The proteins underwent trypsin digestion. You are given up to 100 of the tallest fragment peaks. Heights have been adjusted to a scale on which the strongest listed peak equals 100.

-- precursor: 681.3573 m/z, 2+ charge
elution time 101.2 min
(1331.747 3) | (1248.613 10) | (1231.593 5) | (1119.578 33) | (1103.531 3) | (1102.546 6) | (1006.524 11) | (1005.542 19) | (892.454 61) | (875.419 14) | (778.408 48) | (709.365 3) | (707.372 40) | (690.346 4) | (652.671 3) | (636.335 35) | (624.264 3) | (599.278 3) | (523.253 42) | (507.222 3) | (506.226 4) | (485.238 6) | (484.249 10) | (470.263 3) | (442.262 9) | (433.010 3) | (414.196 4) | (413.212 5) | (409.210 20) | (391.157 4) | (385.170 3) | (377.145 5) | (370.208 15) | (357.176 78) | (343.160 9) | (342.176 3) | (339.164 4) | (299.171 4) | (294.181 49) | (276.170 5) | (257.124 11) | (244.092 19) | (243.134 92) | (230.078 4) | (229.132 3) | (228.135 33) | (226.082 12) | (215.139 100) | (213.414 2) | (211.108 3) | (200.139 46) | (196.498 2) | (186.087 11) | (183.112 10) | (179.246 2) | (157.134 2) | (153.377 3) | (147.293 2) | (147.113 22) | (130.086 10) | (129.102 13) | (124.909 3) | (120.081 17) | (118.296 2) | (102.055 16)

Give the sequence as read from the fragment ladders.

Precursor m/z 681.3573 at 2+ works out to 1360.700 Da neutral mass.

y series read C-terminus first; origin at water plus a proton (19.018):
y1 147.113: +128.095 = K
y2 294.181: +147.068 = F
y3 409.210: +115.029 = D
y4 523.253: +114.043 = N
y5 636.335: +113.082 = L/I
y6 707.372: +71.037 = A
y7 778.408: +71.036 = A
y8 892.454: +114.046 = N
y9 1005.542: +113.088 = L/I
y10 1119.578: +114.036 = N
y11 1248.613: +129.035 = E
From the last y ion to the intact peptide (MH+): 113.09 = L/I

b ladder, starting at 1.007 for a proton, read from the N-terminus:
b2 243.134: +242.127 = a gap that could be E + L/I, or K + N
b3 357.176: +114.042 = N
b4 470.263: +113.087 = L/I

For the matched peptide, IENLNAALNDFK, the calculated mass is 1360.699 Da. These steps cannot tell L from I.

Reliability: near certain, 99%
Peak labels: 147.11: y1 | 294.18: y2 | 409.21: y3 | 523.25: y4 | 636.34: y5 | 707.37: y6 | 778.41: y7 | 892.45: y8 | 1005.54: y9 | 1119.58: y10 | 1248.61: y11 | 243.13: b2 | 357.18: b3 | 470.26: b4 | 129.10: y1-H2O | 130.09: y1-NH3 | 276.17: y2-H2O | 506.23: y4-NH3 | 690.35: y6-NH3 | 875.42: y8-NH3 | 1102.55: y10-NH3 | 1231.59: y11-NH3 | 339.16: b3-H2O | 215.14: a2 | 186.09: int NA | 200.14: int NL-CO | 226.08: int EN-H2O | 228.14: int NL | 230.08: int ND | 244.09: int EN | 257.12: int NAA | 299.17: int LNA | 342.18: int NLN | 343.16: int LND | 370.21: int LNAA | 377.15: int NDF | 413.21: int NLNA | 414.20: int ALND | 102.06: immonium E | 120.08: immonium F